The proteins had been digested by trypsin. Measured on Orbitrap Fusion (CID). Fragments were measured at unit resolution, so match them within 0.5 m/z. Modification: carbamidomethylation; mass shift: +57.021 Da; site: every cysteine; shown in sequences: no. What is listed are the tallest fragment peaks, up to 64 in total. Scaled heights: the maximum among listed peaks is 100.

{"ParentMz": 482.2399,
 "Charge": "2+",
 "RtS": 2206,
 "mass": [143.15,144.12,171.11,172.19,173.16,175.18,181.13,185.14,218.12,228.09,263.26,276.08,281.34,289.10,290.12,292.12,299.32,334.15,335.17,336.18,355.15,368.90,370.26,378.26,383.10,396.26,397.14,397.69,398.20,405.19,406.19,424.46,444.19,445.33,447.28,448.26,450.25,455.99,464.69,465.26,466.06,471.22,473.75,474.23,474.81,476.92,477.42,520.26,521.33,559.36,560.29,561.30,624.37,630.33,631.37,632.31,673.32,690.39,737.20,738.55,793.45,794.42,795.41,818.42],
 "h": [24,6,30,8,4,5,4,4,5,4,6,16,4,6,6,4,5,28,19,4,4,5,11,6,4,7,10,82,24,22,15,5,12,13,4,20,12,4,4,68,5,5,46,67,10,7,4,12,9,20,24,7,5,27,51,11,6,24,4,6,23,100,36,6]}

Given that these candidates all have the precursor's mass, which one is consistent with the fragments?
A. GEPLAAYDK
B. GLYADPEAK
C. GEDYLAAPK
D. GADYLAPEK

Option B, GLYADPEAK. Match counts for b and y ions: 1 for A, 10 for B, 1 for C and 3 for D.

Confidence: 99%
Annotation: y2+ = 218.12, y4+ = 444.19, y5+ = 559.36, y6+ = 630.33, y7+ = 793.45, y7++ = 397.14, b2+ = 171.11, b3+ = 334.15, b4+ = 405.19, b5+ = 520.26, a2+ = 143.15